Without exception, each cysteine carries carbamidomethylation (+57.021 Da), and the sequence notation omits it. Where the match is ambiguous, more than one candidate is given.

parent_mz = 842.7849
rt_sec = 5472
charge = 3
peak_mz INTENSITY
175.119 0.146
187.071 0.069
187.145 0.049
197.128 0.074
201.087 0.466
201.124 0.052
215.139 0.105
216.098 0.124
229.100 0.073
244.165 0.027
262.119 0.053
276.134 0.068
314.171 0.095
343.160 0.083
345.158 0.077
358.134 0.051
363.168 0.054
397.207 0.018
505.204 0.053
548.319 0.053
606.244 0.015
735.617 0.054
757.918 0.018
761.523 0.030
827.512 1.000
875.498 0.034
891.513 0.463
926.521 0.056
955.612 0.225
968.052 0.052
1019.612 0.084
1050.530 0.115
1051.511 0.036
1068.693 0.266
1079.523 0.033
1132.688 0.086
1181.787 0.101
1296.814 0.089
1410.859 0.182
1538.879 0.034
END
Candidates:
* AELTNFTFQNDILKPFVIIM[Oxidation]R | very likely, 90%
Monoisotopic mass: 2525.3352 Da
Mass error: -0.9 ppm
Backbone bonds with an ion: 8 of 20
Order not shown by the fragments: A1-E2, T4-T7, F8-I12, P15-V17, I18-M20
Peak identities: y1 (175.119), b2 (201.087), b3 (314.171), int(NDI) (343.160), int(TNF-H2O) (345.158), int(QND) (358.134), int(TNF) (363.168), b4-H2O (397.207), int(FQND) (505.204), y4 (548.319), y7-CH4SO (827.512), y14++ (875.498), y7 (891.513), y8-CH4SO (955.612), y8 (1019.612), y9-CH4SO (1068.693), y9 (1132.688)

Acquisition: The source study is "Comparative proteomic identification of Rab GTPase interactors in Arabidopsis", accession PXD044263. Organism(s): Arabidopsis thaliana. Experimental condition: strain: Col-0; material: roots; treatment: naphthyl acetic acid; dose: 5 µM; time: 3 days after treatment (17 days growth); medium: 0.3x Murashige and Skoog, 1% sucrose, liquid; extract: anti-GFP co-immunoprecipitation of crosslinked microsomes. The digestion used trypsin. Which instrument? Q Exactive.